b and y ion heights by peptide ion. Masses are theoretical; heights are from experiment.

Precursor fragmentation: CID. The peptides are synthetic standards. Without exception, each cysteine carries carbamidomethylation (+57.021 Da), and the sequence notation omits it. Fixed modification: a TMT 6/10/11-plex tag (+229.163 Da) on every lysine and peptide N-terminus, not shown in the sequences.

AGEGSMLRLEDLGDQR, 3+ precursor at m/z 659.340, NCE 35
303.1775 <20> y2
475.2259 <1> y4
487.2714 <3> b3
516.2789 <2> b8++
588.3100 <10> y5
631.3249 <4> b5
637.3422 <8> b10++
694.8557 <36> b11++
703.3369 <2> y6
745.3750 <3> y13++
751.3978 <6> b12++
762.3654 <2> b6
779.9084 <2> b13++
837.4219 <100> b14++
838.4070 <24> y15++
875.4494 <1> b7
901.4512 <4> b15++
945.4636 <1> y8

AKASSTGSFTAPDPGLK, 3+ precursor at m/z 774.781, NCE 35
322.2206 <6> y4++
376.2757 <6> y1
428.2605 <6> y6++
452.2868 <1> b5++
463.7791 <3> y7++
489.3598 <3> y2
502.8107 <2> b6++
531.3214 <3> b7++
546.3813 <4> y3
574.8374 <14> b8++
643.4340 <100> y4
648.3716 <14> b9++
698.8954 <37> b10++
734.4140 <59> b11++
753.9037 <1> y13++
758.4610 <3> y5
840.4539 <61> b13++
855.5137 <49> y6
917.4910 <1> b15++
926.5508 <7> y7
974.0330 <3> b16++
1027.5985 <6> y8
1061.6355 <1> b7
1148.6676 <2> b8
1295.7360 <2> b9
1396.7837 <2> b10
1467.8208 <5> b11

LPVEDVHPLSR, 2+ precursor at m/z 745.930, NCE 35
343.2543 <42> b1
375.2350 <2> y3
412.2247 <2> y7++
472.2878 <14> y4
510.2898 <1> b7++
539.3754 <5> b3
558.8162 <2> b8++
574.8066 <7> y10++
609.3467 <8> y5
615.3582 <3> b9++
658.8742 <3> b10++
668.4180 <17> b4
708.4152 <57> y6
783.4450 <53> b5
823.4421 <12> y7
882.5134 <10> b6
952.4847 <5> y8
1019.5723 <15> b7
1051.5531 <2> y9
1116.6251 <1> b8
1148.6058 <100> y10
1316.7412 <6> b10

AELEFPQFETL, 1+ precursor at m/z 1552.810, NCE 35
430.2499 <2> b2
543.3340 <11> b3
672.3766 <59> b4
734.3719 <8> y6
819.4450 <100> b5
881.4404 <8> y7
916.4977 <4> b6
1044.5563 <22> b7
1191.6248 <27> b8
1320.6674 <51> b9
1421.7150 <26> b10

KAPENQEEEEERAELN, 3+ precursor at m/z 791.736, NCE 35
294.2177 <6> b1++
329.7362 <18> b2++
378.2626 <3> b3++
430.7090 <3> y7++
442.7839 <52> b4++
495.2303 <2> y8++
499.8054 <32> b5++
563.8347 <42> b6++
587.4281 <15> b1
602.3256 <16> y5
624.2729 <6> y10++
628.3560 <55> b7++
658.4652 <21> b2
688.3022 <3> y11++
692.8773 <74> b8++
731.3682 <29> y6
745.3237 <15> y12++
755.5180 <13> b3
757.3986 <44> b9++
821.9199 <100> b10++
858.3714 <8> y14++
860.4108 <13> y7
884.5605 <5> b4
886.4412 <44> b11++
893.8900 <5> y15++
964.4917 <3> b12++
989.4534 <11> y8
998.6035 <8> b5
1000.0103 <15> b13++
1064.5316 <40> b14++
1118.4960 <15> y9
1121.0736 <27> b15++
1247.5386 <6> y10
1375.5972 <3> y11
1489.6401 <6> y12
1715.7355 <3> y14

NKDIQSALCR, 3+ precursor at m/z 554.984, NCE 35
175.1190 <3> y1
335.1496 <1> y2
344.2131 <2> b1
351.2392 <4> b2++
408.7526 <100> b3++
448.2337 <2> y3
465.2946 <12> b4++
519.2708 <9> y4
529.3240 <17> b5++
572.8400 <9> b6++
606.3028 <8> y5
608.3585 <16> b7++
660.3688 <7> y9++
664.9006 <14> b8++
734.3614 <7> y6
744.9159 <17> b9++
847.4454 <26> y7
962.4724 <2> y8

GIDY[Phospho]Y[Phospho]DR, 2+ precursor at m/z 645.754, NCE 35
287.1917 <16> b1
290.1459 <24> y2
400.2757 <17> b2
515.3027 <100> b3
533.1755 <5> y3
758.3323 <18> b4
776.2052 <83> y4
891.2322 <20> y5
1001.3620 <50> b5
1004.3162 <10> y6
1116.3889 <89> b6

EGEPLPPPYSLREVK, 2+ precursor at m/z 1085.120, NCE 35
359.2128 <8> b1
376.2757 <6> y1
416.2343 <7> b2
475.3441 <4> y2
545.2769 <46> b3
604.3867 <2> y3
642.3297 <17> b4
659.3900 <1> y9++
707.9164 <19> y10++
755.4137 <54> b5
760.4879 <2> y4
764.4584 <2> y11++
783.4299 <1> b12++
812.9849 <11> y12++
847.9512 <8> b13++
852.4664 <4> b6
873.5719 <3> y5
877.5061 <1> y13++
897.4854 <8> b14++
906.0168 <25> y14++
949.5192 <1> b7
960.6039 <4> y6
1123.6672 <1> y7
1209.6353 <2> b9
1220.7201 <7> y8
1296.6674 <1> b10
1317.7728 <15> y9
1409.7513 <1> b11
1414.8256 <100> y10
1527.9097 <2> y11
1565.8525 <1> b12
1624.9624 <43> y12
1694.8951 <5> b13
1754.0050 <2> y13
1793.9635 <5> b14
1811.0265 <8> y14

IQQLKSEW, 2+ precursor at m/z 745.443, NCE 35
343.2543 <21> b1
471.3128 <12> b2
535.3604 <16> b5++
574.3191 <1> y7++
578.8763 <11> b6++
599.3714 <12> b3
643.3976 <100> b7++
712.4555 <10> b4
778.4297 <12> y4
891.5137 <10> y5
1019.5723 <8> y6
1147.6309 <19> y7

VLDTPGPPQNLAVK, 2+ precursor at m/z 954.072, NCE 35
329.2386 <10> b1
376.2757 <15> y1
442.3227 <10> b2
475.3441 <9> y2
546.3813 <11> y3
548.3398 <6> y8++
557.3496 <100> b3
625.3770 <7> y10++
658.3973 <42> b4
659.4653 <12> y4
755.4501 <2> b5
773.5082 <6> y5
789.9563 <2> y13++
812.4716 <15> b6
901.5668 <1> y6
909.5243 <3> b7
998.6196 <5> y7
1095.6724 <21> y8
1134.6356 <3> b9
1152.6938 <18> y9
1248.6786 <7> b10
1249.7466 <75> y10
1350.7943 <58> y11
1361.7626 <8> b11
1432.7998 <9> b12
1465.8212 <9> y12
1531.8682 <16> b13
1578.9053 <9> y13

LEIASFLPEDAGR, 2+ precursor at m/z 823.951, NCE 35
303.1775 <55> y3
343.2543 <25> b1
379.1956 <1> y7++
418.2045 <18> y4
452.7298 <1> y8++
472.2969 <75> b2
496.2458 <1> y9++
547.2471 <2> y5
585.3809 <42> b3
588.3064 <5> y11++
644.2998 <39> y6
652.8277 <5> y12++
656.4180 <31> b4
743.4501 <23> b5
757.3839 <21> y7
890.5185 <38> b6
904.4523 <19> y8
991.4843 <42> y9
1003.6025 <93> b7
1062.5215 <69> y10
1100.6553 <4> b8
1175.6055 <76> y11
1229.6979 <20> b9
1304.6481 <40> y12
1344.7249 <100> b10
1415.7620 <6> b11
1472.7834 <14> b12

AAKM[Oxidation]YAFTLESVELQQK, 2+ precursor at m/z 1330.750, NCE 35
504.3343 <33> y2
632.3929 <33> y3
729.5023 <33> b3
745.4769 <67> y4
874.5195 <67> y5
1060.6200 <100> y7
1110.6382 <33> b6
1180.6504 <33> y16++
1189.6626 <67> y8
1257.7065 <33> b7
1302.7467 <33> y9
1403.7943 <67> y10
1471.8384 <33> b9
1550.8628 <67> y11
1600.8810 <67> b10
1621.8999 <33> y12
1916.0239 <33> b13

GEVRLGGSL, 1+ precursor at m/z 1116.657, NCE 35
416.2343 <11> b2
515.3027 <9> b3
602.3621 <3> y6
671.4038 <19> b4
701.4304 <100> y7
784.4879 <8> b5
830.4730 <2> y8
841.5093 <3> b6
898.5308 <5> b7
985.5628 <19> b8

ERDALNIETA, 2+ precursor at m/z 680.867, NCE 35
359.2128 <2> b1
407.7346 <1> b5++
464.7561 <22> b6++
501.7644 <1> y9++
515.3139 <3> b2
521.2982 <18> b7++
585.8195 <100> b8++
630.3409 <24> b3
636.3433 <43> b9++
660.3563 <3> y6
701.3780 <2> b4
731.3934 <3> y7
814.4620 <4> b5
928.5049 <8> b6
1002.5214 <2> y9
1041.5890 <7> b7
1170.6316 <9> b8